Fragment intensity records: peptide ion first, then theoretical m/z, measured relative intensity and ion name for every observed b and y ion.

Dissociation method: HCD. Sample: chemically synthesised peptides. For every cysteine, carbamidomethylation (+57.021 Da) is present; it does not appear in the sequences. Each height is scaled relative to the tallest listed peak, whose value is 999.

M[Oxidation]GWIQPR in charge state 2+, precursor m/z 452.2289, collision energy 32
175.119  110 <y1> / 205.064  150 <b2> / 272.172  460 <y2> / 350.200  10 <y5 2+> / 391.143  300 <b3> /
400.230  390 <y3> / 504.228  20 <b4> / 513.314  999 <y4> / 699.394  310 <y5> / 756.415  330 <y6>

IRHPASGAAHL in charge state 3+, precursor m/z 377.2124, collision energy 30
132.102  50 <y1> / 204.129  170 <b3 2+> / 252.656  100 <b4 2+> / 269.161  390 <y2> / 270.192  420 <b2> /
288.174  90 <b5 2+> / 331.690  70 <b6 2+> / 340.198  80 <y3> / 360.201  380 <b7 2+> / 362.193  130 <y8 2+> /
395.720  410 <b8 2+> / 407.251  999 <b3> / 431.238  60 <b9 2+> / 468.257  80 <y5> / 555.289  410 <y6> /
626.326  260 <y7> / 719.395  60 <b7> / 790.432  100 <b8> / 861.469  50 <b9>

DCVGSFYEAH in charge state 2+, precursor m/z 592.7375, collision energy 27
156.077  240 <y1> / 227.114  180 <y2> / 276.065  999 <b2> / 356.156  100 <y3> / 375.133  120 <b3> /
432.155  40 <b4> / 455.209  10 <y8 2+> / 519.220  130 <y4> / 535.224  30 <y9 2+> / 666.288  140 <y5> /
753.320  160 <y6> / 810.342  989 <y7> / 909.410  490 <y8>

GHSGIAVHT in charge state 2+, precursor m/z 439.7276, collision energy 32
195.088  999 <b2> / 257.124  519 <y2> / 282.120  120 <b3> / 427.230  50 <y4> / 452.225  70 <b5> /
523.262  230 <b6> / 597.336  70 <y6> / 622.331  220 <b7> / 684.367  180 <y7>

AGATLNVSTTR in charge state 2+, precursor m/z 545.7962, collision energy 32
129.066  120 <b2> / 175.119  50 <y1> / 200.103  130 <b3> / 276.167  30 <y2> / 301.151  120 <b4> /
377.214  80 <y3> / 395.725  20 <y7 2+> / 414.235  30 <b5> / 446.248  20 <y8 2+> / 464.246  569 <y4> /
528.278  40 <b6> / 563.315  330 <y5> / 627.346  20 <b7> / 677.358  999 <y6> / 790.442  450 <y7> /
891.489  220 <y8> / 962.527  30 <y9> / 1019.548  30 <y10>

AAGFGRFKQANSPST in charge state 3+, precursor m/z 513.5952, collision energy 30
120.066  569 <y1> / 143.081  589 <b2> / 200.103  130 <b3> / 207.098  70 <y2> / 304.150  440 <y3> /
347.171  10 <b4> / 391.182  80 <y4> / 482.262  50 <b9 2+> / 505.225  30 <y5> / 517.780  40 <b10 2+> /
560.294  40 <b6> / 574.802  70 <b11 2+> / 576.262  20 <y6> / 596.807  100 <y11 2+> / 618.318  290 <b12 2+> /
666.844  100 <b13 2+> / 670.341  90 <y12 2+> / 698.852  999 <y13 2+> / 707.362  30 <b7> / 710.360  200 <b14 2+> /
734.371  280 <y14 2+> / 832.416  20 <y8> / 835.457  30 <b8> / 963.516  30 <b9> / 1148.596  20 <b11>